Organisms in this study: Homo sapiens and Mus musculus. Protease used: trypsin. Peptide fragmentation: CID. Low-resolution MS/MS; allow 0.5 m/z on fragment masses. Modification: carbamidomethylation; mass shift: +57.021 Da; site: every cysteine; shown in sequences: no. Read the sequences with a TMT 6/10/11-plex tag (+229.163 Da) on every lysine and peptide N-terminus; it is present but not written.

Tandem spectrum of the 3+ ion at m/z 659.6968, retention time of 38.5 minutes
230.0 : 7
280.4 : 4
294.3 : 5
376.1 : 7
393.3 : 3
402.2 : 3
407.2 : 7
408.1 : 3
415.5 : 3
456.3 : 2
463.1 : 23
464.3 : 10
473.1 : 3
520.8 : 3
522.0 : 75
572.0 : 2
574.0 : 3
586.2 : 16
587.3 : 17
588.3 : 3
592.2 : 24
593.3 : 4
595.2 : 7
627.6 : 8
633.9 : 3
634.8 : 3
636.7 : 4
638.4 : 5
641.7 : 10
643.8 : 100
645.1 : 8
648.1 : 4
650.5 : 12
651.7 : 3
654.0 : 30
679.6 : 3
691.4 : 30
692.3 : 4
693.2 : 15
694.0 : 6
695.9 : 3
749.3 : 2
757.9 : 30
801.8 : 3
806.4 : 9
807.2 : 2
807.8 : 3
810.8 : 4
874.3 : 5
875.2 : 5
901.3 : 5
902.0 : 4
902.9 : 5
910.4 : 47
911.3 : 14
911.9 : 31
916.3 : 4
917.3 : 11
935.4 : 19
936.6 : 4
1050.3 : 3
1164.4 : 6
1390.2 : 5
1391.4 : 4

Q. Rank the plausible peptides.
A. KPENDEDVESK (high)

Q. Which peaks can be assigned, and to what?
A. 376.1 y1 | 463.1 y2 | 592.2 y3 | 691.4 y4 | 806.4 y5 | 935.4 y6 | 1050.3 y7 | 1164.4 y8 | 695.9 y10²⁺ | 587.3 b1 | 294.3 b1²⁺ | 407.2 b3²⁺ | 522.0 b5²⁺ | 586.2 b6²⁺ | 643.8 b7²⁺ | 693.2 b8²⁺ | 757.9 b9²⁺ | 917.3 y6-H2O | 910.4 b4-NH3 | 654.0 prec-H2O³⁺ | 588.3 b1+i | 593.3 y3+i | 692.3 y4+i | 807.2 y5+i | 911.3 b4-NH3+i

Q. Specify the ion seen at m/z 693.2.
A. Ion: b8²⁺. m/z: 693.2. Corresponds to the first 8 residues (KPENDEDV), charge 2+.

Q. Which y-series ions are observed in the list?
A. y1, y2, y3, y4, y5, y6, y7, y8 and y10.

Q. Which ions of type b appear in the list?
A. b1, b3, b5, b6, b7, b8 and b9.